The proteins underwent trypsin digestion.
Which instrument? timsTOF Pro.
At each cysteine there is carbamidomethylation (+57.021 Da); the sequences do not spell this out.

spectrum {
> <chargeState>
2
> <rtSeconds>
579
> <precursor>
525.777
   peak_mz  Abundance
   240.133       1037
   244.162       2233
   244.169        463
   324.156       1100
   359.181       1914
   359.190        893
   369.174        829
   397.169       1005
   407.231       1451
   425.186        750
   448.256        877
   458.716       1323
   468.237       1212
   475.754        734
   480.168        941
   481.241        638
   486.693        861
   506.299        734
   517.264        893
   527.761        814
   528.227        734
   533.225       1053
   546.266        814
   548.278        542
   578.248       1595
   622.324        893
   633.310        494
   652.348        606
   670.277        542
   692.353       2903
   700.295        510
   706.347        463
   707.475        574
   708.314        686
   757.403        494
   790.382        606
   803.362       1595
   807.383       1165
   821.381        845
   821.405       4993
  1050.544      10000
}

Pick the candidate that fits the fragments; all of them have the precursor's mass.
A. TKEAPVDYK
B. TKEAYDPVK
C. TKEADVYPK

TKEADVYPK, choice C.

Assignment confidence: 0.99
Marked peaks:
ion	m/z
y2	244.162
b3	359.190
y3	407.231
y4	506.299
prec-NH3^2	517.264
b5-NH3	528.227
y6	692.353
b7	807.383
y7	821.405
prec	1050.544